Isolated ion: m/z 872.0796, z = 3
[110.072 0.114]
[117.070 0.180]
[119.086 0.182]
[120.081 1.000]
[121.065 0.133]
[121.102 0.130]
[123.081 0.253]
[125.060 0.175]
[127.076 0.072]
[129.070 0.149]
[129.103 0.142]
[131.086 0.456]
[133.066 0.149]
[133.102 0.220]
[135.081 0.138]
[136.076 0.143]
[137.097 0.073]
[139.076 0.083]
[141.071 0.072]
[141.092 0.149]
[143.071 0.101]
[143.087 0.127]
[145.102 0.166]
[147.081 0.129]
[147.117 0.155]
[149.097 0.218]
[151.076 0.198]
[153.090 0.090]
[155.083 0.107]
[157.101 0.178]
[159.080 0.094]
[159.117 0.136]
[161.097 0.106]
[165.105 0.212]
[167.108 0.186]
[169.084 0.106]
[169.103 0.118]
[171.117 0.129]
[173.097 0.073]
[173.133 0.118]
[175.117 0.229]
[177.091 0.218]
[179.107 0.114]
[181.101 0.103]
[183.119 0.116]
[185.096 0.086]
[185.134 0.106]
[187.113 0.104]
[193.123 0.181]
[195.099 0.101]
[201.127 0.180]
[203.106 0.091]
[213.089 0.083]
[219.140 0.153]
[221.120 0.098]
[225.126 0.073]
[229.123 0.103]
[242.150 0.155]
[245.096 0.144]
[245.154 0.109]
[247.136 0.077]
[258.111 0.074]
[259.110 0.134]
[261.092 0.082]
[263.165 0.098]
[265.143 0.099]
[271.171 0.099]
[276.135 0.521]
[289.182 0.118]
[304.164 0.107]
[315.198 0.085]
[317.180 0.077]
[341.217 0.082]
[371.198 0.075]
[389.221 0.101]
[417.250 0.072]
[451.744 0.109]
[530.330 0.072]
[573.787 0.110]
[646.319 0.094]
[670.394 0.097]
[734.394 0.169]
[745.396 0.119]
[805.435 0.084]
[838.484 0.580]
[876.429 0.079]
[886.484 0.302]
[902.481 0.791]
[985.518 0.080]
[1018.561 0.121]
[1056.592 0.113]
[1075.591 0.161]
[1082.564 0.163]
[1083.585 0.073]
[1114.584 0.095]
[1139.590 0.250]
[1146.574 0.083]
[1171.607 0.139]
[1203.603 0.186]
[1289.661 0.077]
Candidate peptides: {"FQLQEVMMEFQGPM[Oxidation]PAGM[Oxidation]LIER": 0.99}
Elemental formula: C114H180N28O34S4
Precursor mass error: +2.7 ppm
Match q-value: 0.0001
Protein: Laminin subunit beta-3 (LAMB3, Q13751)
Protein positions: 114-135
Measured neutral mass: 2613.217 Da
Residues the ladder does not order: F1-Q2, Q4-E5, M8-Q11, P13-M14, G17-M18
Matched peaks:
ion	m/z
F immonium	120.081
y1	175.117
b2-NH3	259.110
b2	276.135
y2	304.164
b3	389.221
y3	417.250
y8 2+	451.744
y4	530.330
y10 2+	573.787
b5	646.319
y6-CH4SO	670.394
y6	734.394
b6	745.396
y7	805.435
y8-CH4SO	838.484
b7	876.429
y8	902.481
y9-CH4SO	985.518
y11-CH4SO	1139.590
y10	1146.574
y11	1203.603

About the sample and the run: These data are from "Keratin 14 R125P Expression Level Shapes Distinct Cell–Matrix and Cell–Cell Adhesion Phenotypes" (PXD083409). The sample was taken from Homo sapiens. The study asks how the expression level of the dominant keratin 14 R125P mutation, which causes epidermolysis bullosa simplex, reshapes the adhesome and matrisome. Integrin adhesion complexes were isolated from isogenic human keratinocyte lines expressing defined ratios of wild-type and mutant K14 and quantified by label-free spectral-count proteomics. Conditions of this sample: material: integrin adhesion complexes from keratinocytes; time: 72 h culture; extract: DTBP-crosslinked integrin adhesion complex isolation, in-gel trypsin digestion. enzyme=trypsin. Instrument for these spectra: Q Exactive HF.